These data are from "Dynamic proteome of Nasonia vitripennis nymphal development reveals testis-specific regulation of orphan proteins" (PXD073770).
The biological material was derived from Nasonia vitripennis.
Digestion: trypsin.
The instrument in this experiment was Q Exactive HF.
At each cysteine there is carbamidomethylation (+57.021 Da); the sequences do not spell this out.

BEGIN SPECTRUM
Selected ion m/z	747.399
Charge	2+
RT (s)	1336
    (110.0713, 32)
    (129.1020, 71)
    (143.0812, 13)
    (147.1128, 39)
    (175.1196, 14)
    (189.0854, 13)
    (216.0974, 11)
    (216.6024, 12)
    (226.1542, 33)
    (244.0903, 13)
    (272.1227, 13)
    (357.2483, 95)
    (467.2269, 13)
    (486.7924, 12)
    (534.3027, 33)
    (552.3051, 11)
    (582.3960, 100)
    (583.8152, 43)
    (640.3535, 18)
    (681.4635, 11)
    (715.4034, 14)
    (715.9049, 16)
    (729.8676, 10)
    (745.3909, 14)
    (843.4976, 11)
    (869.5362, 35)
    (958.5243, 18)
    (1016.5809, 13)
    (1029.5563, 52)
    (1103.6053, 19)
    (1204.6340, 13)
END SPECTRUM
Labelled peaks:
582.3960  y5
357.2483  y3
129.1020  y1-H2O
147.1128  y1
869.5362  y8
226.1542  internal PK
1103.6053  y10
1016.5809  y9
189.0854  b2
272.1227  b3-H2O
552.3051  y10^2
681.4635  y6
Putative peptide: TSTTSM(ox)TSVPKPLK, 99%
Mods: oxidation on M6; Calculated monoisotopic mass: 1492.7807 Da; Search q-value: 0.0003; Organism: Nasonia vitripennis; Stretches of unproven order: T1-S2, T7-S8, P10-K11, P12-L13